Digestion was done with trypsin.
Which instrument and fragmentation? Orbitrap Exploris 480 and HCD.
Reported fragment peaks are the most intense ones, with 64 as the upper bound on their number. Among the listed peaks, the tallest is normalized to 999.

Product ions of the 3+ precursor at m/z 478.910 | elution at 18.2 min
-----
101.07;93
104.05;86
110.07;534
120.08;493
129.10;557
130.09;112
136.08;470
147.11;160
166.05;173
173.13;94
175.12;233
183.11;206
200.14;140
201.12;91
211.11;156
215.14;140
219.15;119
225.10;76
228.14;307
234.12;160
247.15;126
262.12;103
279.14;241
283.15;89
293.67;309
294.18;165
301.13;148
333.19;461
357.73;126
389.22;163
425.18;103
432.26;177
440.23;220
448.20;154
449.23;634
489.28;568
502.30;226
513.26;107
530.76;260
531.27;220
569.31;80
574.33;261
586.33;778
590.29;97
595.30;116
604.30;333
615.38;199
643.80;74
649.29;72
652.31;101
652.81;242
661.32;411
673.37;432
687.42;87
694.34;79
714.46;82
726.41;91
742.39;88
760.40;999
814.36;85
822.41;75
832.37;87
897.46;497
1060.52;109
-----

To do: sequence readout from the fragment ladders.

A neutral mass of 1433.708 Da follows from the precursor at m/z 478.910 with charge 3+.

y series, read from the C-terminus, starting from water plus a proton (19.018):
y1 175.12: +156.10 = R
y3 333.19: +158.07 = a mass that would fit A + S, or G + T
y4 432.26: +99.07 = V
y5 489.28: +57.02 = G
y6 586.33: +97.05 = P
y7 673.37: +87.04 = S
y8 760.40: +87.03 = S
y9 897.46: +137.06 = H
y10 1060.52: +163.06 = Y
Gap between the last y ion and the whole peptide (MH+): 374.20 = a stretch that the mass alone does not identify

Together the steps give <gap 374.20>YHSSPGV<gap 158.07>R, with each open stretch written as its mass.

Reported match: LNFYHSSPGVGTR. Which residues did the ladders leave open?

374.20 = LNF (calculated 374.195)
158.07 = GT (calculated 158.069)
Calculated mass 1433.705 Da; observed 1433.708 Da.

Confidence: 99%
What each peak is: y8 = 760.40, y6 = 586.33, y9++ = 449.23, y5 = 489.28, H immonium = 110.07, y9 = 897.46, F immonium = 120.08, Y immonium = 136.08, y3 = 333.19, y7 = 673.37, y12++ = 661.32, y11++ = 604.30, y6++ = 293.67, b2 = 228.14, y10++ = 530.76, y12-NH3++ = 652.81, y1 = 175.12, y9-H2O++ = 440.23, y4 = 432.26, NF-CO internal = 234.12, b2-NH3 = 211.11, FYH internal = 448.20, YH internal = 301.13, a2 = 200.14, y11-H2O++ = 595.30, y10 = 1060.52, NF internal = 262.12, NFY internal = 425.18, y12-H2O++ = 652.31, y8-H2O = 742.39, y6-NH3 = 569.31, HS internal = 225.10